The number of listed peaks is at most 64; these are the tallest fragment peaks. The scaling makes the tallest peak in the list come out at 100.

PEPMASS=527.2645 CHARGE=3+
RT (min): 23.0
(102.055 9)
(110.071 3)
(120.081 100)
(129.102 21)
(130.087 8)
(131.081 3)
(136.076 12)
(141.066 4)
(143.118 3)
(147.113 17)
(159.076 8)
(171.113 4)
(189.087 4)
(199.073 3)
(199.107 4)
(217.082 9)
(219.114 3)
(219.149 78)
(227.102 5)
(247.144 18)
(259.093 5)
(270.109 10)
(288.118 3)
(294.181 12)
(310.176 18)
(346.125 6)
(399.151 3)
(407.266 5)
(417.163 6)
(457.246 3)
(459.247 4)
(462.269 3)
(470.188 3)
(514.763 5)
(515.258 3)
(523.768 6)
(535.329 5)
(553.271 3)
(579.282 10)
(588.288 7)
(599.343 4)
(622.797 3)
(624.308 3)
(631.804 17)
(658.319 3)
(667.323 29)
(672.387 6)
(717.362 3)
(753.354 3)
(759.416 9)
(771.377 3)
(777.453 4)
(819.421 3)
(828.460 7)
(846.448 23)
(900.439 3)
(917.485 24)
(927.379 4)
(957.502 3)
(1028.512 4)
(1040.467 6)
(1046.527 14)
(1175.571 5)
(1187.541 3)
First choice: FVASEEASSHQLFK
Match probability: 99%
Modifications: none
Calculated mass: 1578.7678 Da
Precursor error: +2.4 ppm
Explained intensity: 83%
Backbone bonds with an ion: 12 of 13
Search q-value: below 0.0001
Protein: 2-nitropropane dioxygenase NPD (Celly_0217, F0RGM7)
Protein positions: 196-209
Order taken from the database: F1-V2
Interpreted peaks:
(102.055 9) [E immonium]
(110.071 3) [H immonium]
(120.081 100) [F immonium]
(129.102 21) [y1-H2O+]
(130.087 8) [y1-NH3+]
(131.081 3) [int. AS-CO]
(136.076 12) [n/a]
(141.066 4) [int. AS-H2O]
(143.118 3) [int. VA-CO]
(147.113 17) [y1+]
(159.076 8) [int. AS]
(171.113 4) [int. VA]
(189.087 4) [int. SE-CO]
(199.073 3) [int. SE-H2O]
(199.107 4) [n/a]
(217.082 9) [int. SE]
(219.114 3) [n/a]
(219.149 78) [a2+]
(227.102 5) [n/a]
(247.144 18) [b2+]
(259.093 5) [int. EE]
(270.109 10) [int. ASE-H2O]
(288.118 3) [int. ASE]
(294.181 12) [y2+]
(310.176 18) [n/a]
(346.125 6) [int. SEE]
(399.151 3) [n/a]
(407.266 5) [y3+]
(417.163 6) [int. ASEE]
(457.246 3) [n/a]
(459.247 4) [y8++]
(462.269 3) [n/a]
(470.188 3) [n/a]
(514.763 5) [y9-H2O++]
(515.258 3) [y9-NH3++]
(523.768 6) [y9++]
(535.329 5) [y4+]
(553.271 3) [n/a]
(579.282 10) [y10-H2O++]
(588.288 7) [y10++]
(599.343 4) [n/a]
(622.797 3) [y11-H2O++]
(624.308 3) [n/a]
(631.804 17) [y11++]
(658.319 3) [y12-H2O++]
(667.323 29) [y12++]
(672.387 6) [y5+]
(717.362 3) [n/a]
(753.354 3) [n/a]
(759.416 9) [y6+]
(771.377 3) [n/a]
(777.453 4) [n/a]
(819.421 3) [n/a]
(828.460 7) [n/a]
(846.448 23) [y7+]
(900.439 3) [n/a]
(917.485 24) [y8+]
(927.379 4) [n/a]
(957.502 3) [n/a]
(1028.512 4) [y9-H2O+]
(1040.467 6) [n/a]
(1046.527 14) [y9+]
(1175.571 5) [y10+]
(1187.541 3) [n/a]

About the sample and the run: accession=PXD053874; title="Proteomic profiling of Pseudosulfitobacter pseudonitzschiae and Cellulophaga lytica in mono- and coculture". Organisms in this study: Cellulophaga lytica and Pseudosulfitobacter pseudonitzschiae. Sample details: material: cells from agar colonies; medium: RMAR agar (1.2% agar). Digestion was done with trypsin. Instrument and fragmentation method: Orbitrap Exploris 480, HCD.